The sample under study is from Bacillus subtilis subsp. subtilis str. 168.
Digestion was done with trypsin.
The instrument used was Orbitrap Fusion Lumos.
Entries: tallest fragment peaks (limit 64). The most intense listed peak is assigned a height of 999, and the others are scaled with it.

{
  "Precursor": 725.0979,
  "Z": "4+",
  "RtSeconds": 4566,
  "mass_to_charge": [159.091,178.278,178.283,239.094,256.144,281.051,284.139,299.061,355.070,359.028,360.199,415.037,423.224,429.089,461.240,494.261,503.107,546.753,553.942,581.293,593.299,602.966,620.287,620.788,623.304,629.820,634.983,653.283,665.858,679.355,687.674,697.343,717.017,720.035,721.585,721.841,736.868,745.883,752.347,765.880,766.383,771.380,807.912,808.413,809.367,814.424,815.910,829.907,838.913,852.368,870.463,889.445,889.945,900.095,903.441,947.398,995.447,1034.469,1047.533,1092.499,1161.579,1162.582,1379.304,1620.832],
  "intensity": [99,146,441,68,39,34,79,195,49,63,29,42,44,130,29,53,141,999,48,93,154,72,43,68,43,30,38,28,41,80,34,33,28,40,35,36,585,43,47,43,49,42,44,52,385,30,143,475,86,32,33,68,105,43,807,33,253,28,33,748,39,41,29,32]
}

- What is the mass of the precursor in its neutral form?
  The neutral mass is 2896.362 Da, from (m/z − 1.00728) × 4.

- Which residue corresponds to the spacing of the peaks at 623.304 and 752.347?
  The interval measures 129.043 and matches glutamate (E), residue mass 129.043.

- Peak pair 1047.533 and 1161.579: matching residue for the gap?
  With a residue mass of 114.043, asparagine (N) matches the gap of 114.046.

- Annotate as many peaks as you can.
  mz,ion
423.224,y3
494.261,y4
623.304,y5
752.347,y6
809.367,y7
995.447,y8
1092.499,y9
546.753,y9++
620.287,y10++
461.240,b4
1047.533,b9
1161.579,b10
581.293,b10++
629.820,b11++
679.355,b12++
736.868,b13++
829.907,b14++
903.441,b15++
634.983,b16+++
256.144,int. PW-CO
284.139,int. PW
159.091,immonium W
1162.582,b10 iso1

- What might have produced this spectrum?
  * SPYLLQHAHNPVDWFPWGEEAFEK - 99%